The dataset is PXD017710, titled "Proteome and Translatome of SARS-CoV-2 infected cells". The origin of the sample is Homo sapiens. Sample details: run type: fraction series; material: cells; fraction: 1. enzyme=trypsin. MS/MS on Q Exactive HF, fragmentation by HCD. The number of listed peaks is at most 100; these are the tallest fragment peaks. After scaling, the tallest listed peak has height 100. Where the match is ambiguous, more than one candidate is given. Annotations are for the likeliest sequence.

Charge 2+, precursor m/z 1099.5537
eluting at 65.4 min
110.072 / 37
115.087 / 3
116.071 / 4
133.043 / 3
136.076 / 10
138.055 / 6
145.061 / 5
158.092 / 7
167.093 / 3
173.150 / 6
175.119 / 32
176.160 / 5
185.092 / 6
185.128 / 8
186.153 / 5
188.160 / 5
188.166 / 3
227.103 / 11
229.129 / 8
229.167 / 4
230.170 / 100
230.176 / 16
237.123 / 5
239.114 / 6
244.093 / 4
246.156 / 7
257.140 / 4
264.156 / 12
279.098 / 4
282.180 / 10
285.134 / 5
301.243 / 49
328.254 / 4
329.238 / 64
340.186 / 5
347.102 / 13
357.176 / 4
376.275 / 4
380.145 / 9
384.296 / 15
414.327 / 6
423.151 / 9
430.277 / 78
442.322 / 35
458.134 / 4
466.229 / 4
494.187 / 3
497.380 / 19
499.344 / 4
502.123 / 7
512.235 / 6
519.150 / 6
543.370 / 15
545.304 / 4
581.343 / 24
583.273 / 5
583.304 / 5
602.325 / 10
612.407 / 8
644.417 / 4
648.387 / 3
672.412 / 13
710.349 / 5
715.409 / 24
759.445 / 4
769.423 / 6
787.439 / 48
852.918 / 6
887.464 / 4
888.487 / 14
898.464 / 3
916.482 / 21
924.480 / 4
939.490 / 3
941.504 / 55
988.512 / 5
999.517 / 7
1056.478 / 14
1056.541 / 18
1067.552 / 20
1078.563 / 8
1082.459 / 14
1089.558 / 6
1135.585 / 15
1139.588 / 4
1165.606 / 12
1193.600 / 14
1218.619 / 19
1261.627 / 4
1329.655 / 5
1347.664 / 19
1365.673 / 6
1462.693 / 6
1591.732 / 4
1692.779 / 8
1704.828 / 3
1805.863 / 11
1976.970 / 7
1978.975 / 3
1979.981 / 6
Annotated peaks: 175.119 is y(1)+; 246.156 is y(2)+; 430.277 is y(4)+; 545.304 is y(5)+; 602.325 is y(6)+; 715.409 is y(7)+; 941.504 is y(9)+; 1078.563 is y(10)+; 1135.585 is y(11)+; 329.238 is b(1)+; 442.322 is b(2)+; 543.370 is b(3)+; 672.412 is b(4)+; 787.439 is b(5)+; 916.482 is b(6)+; 158.092 is y(1)-NH3+; 229.129 is y(2)-NH3+; 924.480 is y(9)-NH3+; 1218.619 is y(12)-CH4SO+; 1347.664 is y(13)-CH4SO+; 1462.693 is y(14)-CH4SO+; 1591.732 is y(15)-CH4SO+; 1692.779 is y(16)-CH4SO+; 1805.863 is y(17)-CH4SO+; 769.423 is b(5)-H2O+; 898.464 is b(6)-H2O+; 999.517 is b(7)-CH4SO+; 1056.541 is b(8)-CH4SO+; 1193.600 is b(9)-CH4SO+; 1704.828 is b(14)-CH4SO+; 301.243 is a(1)+; 414.327 is a(2)+; 644.417 is a(4)+; 759.445 is a(5)+; 888.487 is a(6)+; 1067.552 is p-CH4SO++; 185.128 is int AI; 227.103 is int PE; 244.093 is int GDA; 340.186 is int PEI; 357.176 is int IGDA; 512.235 is int PEIGD; 583.273 is int PEIGDA; 110.072 is immonium H; 230.170 is whole tag
What it could be: {"[TMT6plex]-VLTEDEM[Oxidation]GHPEIGDAIAR": "very strong, 99%"}
Modifications: a TMT 6/10/11-plex tag on the N-terminus and oxidation on M7; Precursor error: +1.8 ppm; Bonds covered: 15 of 17; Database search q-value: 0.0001; Protein: Farnesyl pyrophosphate synthase (FDPS, P14324); Residues: 93-110; Protein's organism: Homo sapiens; Neutral mass: 2197.093 Da; Order taken from the database: P10-E11, A15-I16